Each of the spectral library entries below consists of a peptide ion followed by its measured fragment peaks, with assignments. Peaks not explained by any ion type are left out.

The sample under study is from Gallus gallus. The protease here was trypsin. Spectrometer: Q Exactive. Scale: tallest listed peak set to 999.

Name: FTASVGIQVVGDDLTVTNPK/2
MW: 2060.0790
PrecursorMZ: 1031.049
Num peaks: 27
101.071 264 imm. Q
120.081 638 imm. F
129.102 401 y1-H2O
147.113 311 y1
228.134 193 QV internal
231.113 207 b2-H2O
249.123 178 b2
299.174 248 GIQ internal
302.151 233 b3-H2O
315.168 88 VTN internal
320.161 94 b3
341.182 236 y3-NH3
358.210 221 y3
389.182 283 b4-H2O
407.193 145 b4
459.257 380 y4
488.251 109 b5-H2O
545.272 108 b6-H2O
558.324 90 y5
659.368 191 y6
772.455 173 y7
887.475 161 y8
1059.530 999 y10
1158.605 906 y11
1257.669 640 y12
1385.727 596 y13
1498.805 254 y14
Certainty: 99%

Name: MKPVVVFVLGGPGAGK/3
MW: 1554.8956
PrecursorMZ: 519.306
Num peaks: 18
104.053 62 imm. M
120.081 999 imm. F
147.113 126 y1
204.134 143 y2
269.124 44 GGPG internal
275.171 98 y3
283.140 46 GPGA internal
296.197 228 PVV internal
332.194 41 y4
395.266 131 PVVV internal
429.246 220 y5
486.267 166 y6
543.287 594 y7
640.379 541 y14-NH3^2
654.402 102 b6
656.374 332 y8
755.443 93 y9
801.471 174 b7
Certainty: 99%

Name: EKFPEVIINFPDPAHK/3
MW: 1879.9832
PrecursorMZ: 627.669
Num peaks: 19
102.055 74 a1
110.072 165 imm. H
120.081 999 imm. F
129.101 330 y1-H2O
147.113 68 y1
240.133 86 b2-H2O
258.141 45 b2
326.172 111 PEV internal
332.675 63 y6^2
374.171 81 FPE internal
452.262 419 y4
567.291 46 y5
664.338 300 y6
712.366 66 b6-H2O
811.408 78 y7
825.453 84 b7-H2O
843.463 94 b7
925.453 127 y8
1038.539 80 y9
Certainty: 99%

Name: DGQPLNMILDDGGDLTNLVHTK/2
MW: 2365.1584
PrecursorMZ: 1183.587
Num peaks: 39
101.071 293 imm. Q
104.053 57 imm. M
110.072 196 imm. H
147.113 116 y1
173.056 116 b2
183.151 210 PL-CO internal
211.144 171 PL internal
229.119 81 LD internal
239.114 70 HT internal
248.160 125 y2
301.114 287 b3
325.187 615 PLN internal
329.180 65 LTN internal
359.177 188 LNM internal
367.210 132 y3-H2O
385.218 508 y3
398.166 102 b4
456.228 441 PLNM internal
484.285 150 y4
511.252 151 b5
569.312 185 PLNMI internal
597.374 80 y5
608.267 211 b6-NH3
625.292 64 b6
682.395 78 PLNMIL internal
711.419 101 y6
739.310 192 b7-NH3
756.338 308 b7
812.462 97 y7
852.396 98 b8-NH3
869.412 150 b8
925.537 174 y8
1024.520 174 y19-H2O^2
1033.531 410 y19^2
1154.610 413 y11
1269.640 353 y12
1384.662 684 y13
1497.758 999 y14
1610.828 482 y15
Certainty: 99%

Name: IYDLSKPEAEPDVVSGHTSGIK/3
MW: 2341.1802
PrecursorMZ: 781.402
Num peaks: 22
110.072 247 imm. H
136.076 999 imm. Y
147.111 238 y1
249.160 664 a2
277.153 191 b2
312.157 196 PDV internal
392.181 535 b3
427.181 268 PEAE internal
505.303 157 y5
598.817 293 y12^2
699.380 283 y7
786.410 900 y8
811.905 228 y16^2
885.479 569 y9
984.542 165 y10
1033.523 377 y20^2
1099.572 178 y11
1115.051 148 y21^2
1146.564 272 b10
1196.627 529 y12
1358.647 186 b12
1622.795 230 y16
Certainty: 99%